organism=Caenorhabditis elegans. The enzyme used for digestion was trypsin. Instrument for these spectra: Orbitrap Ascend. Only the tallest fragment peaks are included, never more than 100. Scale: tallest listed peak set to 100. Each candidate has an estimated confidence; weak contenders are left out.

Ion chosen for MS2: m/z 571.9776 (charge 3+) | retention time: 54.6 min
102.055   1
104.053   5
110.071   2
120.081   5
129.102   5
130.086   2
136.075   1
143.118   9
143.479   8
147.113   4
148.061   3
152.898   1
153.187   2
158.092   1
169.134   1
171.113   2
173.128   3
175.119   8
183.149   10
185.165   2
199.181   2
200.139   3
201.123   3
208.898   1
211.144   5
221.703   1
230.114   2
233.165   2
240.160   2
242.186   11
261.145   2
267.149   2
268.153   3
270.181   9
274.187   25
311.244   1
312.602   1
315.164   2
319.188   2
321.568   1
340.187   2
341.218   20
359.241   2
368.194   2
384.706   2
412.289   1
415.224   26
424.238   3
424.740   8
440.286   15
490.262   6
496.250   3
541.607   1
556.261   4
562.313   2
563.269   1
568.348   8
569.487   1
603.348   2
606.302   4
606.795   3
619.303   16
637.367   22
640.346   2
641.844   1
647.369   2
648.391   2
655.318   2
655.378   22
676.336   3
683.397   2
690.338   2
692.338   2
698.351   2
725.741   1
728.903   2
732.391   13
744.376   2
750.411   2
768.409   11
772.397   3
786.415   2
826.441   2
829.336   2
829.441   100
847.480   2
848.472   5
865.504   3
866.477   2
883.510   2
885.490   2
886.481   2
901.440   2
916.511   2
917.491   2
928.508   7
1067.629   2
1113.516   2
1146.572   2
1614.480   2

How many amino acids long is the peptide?
Its length is 15 residues.

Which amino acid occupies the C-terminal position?
It is arginine (R).

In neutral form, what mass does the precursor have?
1712.911 Da, i.e. (m/z − 1.00728) × 3.

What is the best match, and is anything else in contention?
[Carbamidomethyl]-LVAVQSMVPLETDVR
P(correct): 0.90

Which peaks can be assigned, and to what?
imm(E) = 102.06; imm(M) = 104.05; a(1) = 143.12; y(1)-NH3 = 158.09; b(1) = 171.11; y(1) = 175.12; int(PL-CO) = 183.15; int(PL) = 211.14; a(2) = 242.19; b(2) = 270.18; y(2) = 274.19; int(VQS) = 315.16; int(PLE) = 340.19; b(3) = 341.22; a(4) = 412.29; y(7)++ = 415.22; b(4) = 440.29; y(4) = 490.26; int(PLETD) = 556.26; b(5) = 568.35; y(5) = 619.30; b(6)-H2O = 637.37; b(6) = 655.38; y(6) = 732.39; b(7)-H2O = 768.41; b(7) = 786.42; y(7) = 829.44; b(8) = 885.49; y(8) = 928.51; y(10) = 1146.57

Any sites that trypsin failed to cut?
None present.

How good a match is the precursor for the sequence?
Against the calculated m/z of 571.9783, the error is -1.2 ppm.

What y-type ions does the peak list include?
y1, y2, y4, y5, y6, y7, y8 and y10.